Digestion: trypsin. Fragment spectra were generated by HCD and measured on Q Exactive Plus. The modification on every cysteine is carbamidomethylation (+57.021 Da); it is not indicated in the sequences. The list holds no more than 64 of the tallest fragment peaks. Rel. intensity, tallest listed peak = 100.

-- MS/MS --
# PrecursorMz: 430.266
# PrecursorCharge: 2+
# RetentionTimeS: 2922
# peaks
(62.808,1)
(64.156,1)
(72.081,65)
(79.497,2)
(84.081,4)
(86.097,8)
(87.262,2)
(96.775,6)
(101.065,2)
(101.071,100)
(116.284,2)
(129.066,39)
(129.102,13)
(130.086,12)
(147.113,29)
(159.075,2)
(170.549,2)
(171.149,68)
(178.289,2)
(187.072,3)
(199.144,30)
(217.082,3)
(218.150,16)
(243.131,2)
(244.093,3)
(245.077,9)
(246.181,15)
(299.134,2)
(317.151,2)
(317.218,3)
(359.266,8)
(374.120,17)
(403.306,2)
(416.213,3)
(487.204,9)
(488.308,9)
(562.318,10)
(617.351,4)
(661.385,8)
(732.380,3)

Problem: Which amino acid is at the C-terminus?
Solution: K (lysine).

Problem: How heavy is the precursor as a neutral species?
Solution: Taking the proton mass 1.00728 off the m/z and then multiplying by 2 gives 858.517 Da.

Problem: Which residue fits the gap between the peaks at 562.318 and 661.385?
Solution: Observed difference: 99.067. Matching residue: valine (V). Residue mass: 99.068.

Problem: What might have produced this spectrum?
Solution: VVVGSTAVK
P(correct): 0.99

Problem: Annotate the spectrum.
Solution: a2 (171.149), immonium V (72.081), b2 (199.144), y1 (147.113), y2 (246.181), y1-H2O (129.102), y1-NH3 (130.086), y6 (562.318), y7 (661.385), immonium K-NH3 (84.081), y3 (317.218)
Likely interfering peptide: GADEELVK (2+, m/z 430.72): b2 (129.066), b3 (244.093), y3 (359.266), y4 (488.308), y5 (617.351), y6 (732.380)